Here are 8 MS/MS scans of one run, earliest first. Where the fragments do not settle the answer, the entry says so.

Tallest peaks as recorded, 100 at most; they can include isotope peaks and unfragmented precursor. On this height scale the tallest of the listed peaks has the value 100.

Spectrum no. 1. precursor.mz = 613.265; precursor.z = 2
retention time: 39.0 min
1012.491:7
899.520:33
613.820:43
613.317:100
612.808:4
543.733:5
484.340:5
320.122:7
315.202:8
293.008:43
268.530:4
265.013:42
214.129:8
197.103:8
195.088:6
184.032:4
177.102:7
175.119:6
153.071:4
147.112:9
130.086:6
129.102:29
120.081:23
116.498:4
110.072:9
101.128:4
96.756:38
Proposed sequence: unidentified

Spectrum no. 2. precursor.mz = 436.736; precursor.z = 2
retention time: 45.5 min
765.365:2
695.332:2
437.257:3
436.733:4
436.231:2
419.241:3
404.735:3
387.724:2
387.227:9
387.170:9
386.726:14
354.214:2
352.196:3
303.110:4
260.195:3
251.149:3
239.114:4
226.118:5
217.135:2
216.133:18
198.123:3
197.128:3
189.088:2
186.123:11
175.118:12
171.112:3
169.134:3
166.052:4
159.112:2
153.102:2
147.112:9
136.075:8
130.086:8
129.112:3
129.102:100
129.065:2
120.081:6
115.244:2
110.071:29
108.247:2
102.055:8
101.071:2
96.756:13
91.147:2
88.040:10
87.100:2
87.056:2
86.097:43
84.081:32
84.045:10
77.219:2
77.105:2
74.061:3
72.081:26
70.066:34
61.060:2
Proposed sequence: no confident match

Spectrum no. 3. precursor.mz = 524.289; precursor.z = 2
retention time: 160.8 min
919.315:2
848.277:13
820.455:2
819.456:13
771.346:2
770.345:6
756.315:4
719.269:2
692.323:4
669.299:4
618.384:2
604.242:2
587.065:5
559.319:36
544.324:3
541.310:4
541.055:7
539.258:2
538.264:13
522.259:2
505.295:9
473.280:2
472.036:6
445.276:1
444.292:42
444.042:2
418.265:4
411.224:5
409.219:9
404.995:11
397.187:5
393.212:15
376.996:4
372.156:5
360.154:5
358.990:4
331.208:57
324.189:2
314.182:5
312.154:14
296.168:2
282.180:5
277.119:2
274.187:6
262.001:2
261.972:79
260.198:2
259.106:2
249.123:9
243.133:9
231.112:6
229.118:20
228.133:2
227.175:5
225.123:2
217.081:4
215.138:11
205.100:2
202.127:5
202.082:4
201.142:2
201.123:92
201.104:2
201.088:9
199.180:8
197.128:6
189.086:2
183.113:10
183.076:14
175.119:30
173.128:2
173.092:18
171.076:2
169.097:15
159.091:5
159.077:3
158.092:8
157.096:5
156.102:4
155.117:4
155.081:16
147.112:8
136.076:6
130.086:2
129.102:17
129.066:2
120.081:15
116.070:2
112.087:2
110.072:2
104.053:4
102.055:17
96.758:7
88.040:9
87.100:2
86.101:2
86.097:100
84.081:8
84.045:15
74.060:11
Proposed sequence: DISNISSALK 0.65
What each peak is:
| m/z | ion |
|---|---|
| 84.081 | imm. K-17 |
| 86.097 | imm. L/I |
| 87.100 | imm. L/I isotope |
| 88.040 | a1 |
| 129.102 | y1-18 |
| 130.086 | y1-17 |
| 147.112 | y1 |
| 201.123 | a2 |
| 202.127 | a2 isotope |
| 229.118 | b2 |
| 260.198 | y2 |
| 418.265 | y4 |
| 505.295 | y5 |
| 618.384 | y6 |
| 819.456 | y8 |
| 820.455 | y8 isotope |
Apparently also in the isolation window: EFTMEFSR (2+, m/z 523.73): y1 175.119, b2 277.119, y3 409.219, y4 538.264, y5 669.299, y6 770.345

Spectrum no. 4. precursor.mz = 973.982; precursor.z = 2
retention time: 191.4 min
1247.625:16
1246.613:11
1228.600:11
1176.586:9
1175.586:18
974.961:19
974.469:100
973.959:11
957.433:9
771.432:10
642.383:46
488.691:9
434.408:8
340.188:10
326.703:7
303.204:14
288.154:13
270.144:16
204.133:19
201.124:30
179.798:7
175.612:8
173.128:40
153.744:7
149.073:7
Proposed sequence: unassigned

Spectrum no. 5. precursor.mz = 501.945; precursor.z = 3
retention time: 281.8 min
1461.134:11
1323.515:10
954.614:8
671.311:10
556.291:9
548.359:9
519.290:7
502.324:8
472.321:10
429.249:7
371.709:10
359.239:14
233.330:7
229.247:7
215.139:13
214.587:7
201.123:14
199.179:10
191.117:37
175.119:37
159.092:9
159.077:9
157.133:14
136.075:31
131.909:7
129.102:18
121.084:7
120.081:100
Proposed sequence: unidentified

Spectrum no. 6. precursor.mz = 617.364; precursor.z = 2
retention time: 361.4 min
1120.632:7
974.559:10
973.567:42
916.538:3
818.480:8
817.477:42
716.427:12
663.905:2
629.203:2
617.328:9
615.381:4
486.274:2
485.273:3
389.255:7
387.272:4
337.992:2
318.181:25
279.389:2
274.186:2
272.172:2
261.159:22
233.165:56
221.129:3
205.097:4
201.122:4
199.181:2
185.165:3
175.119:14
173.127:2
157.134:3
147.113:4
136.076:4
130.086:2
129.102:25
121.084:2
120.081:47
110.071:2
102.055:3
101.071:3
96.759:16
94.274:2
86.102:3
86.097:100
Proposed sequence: no reliable match

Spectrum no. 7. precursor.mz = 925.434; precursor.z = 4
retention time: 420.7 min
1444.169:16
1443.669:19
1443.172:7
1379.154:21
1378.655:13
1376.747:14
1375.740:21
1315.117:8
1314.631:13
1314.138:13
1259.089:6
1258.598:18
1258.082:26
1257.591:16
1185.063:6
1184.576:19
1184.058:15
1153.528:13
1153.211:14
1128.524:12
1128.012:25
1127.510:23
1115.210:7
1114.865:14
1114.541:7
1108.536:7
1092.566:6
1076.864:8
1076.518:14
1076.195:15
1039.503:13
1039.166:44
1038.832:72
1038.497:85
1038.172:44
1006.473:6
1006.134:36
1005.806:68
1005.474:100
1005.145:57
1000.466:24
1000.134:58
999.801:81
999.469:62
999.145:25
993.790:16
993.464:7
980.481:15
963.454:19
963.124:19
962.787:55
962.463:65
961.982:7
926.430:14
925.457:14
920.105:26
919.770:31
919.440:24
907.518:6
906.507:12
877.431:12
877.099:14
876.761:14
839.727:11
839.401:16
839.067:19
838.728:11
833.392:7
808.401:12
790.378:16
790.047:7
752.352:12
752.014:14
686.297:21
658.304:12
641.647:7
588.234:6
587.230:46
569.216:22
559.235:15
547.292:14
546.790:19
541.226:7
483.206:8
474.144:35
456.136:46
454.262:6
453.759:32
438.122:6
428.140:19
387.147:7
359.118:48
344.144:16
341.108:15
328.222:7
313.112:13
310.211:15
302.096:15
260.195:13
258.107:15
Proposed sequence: not identified

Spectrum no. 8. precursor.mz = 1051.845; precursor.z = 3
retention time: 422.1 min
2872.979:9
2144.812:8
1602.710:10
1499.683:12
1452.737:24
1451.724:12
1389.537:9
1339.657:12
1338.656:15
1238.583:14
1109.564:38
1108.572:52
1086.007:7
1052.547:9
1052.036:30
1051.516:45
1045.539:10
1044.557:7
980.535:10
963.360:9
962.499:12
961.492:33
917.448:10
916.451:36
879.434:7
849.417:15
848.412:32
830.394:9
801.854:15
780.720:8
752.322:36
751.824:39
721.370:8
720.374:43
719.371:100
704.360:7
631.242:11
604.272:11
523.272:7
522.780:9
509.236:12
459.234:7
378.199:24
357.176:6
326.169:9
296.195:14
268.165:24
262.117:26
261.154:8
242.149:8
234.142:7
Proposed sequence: no confident match

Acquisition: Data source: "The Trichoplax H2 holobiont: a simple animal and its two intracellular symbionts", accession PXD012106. Sample: Trichoplax sp. H2. Experimental condition: material: whole animals. Digestion enzyme: trypsin. Acquisition details: instrument Q Exactive, fragmentation HCD.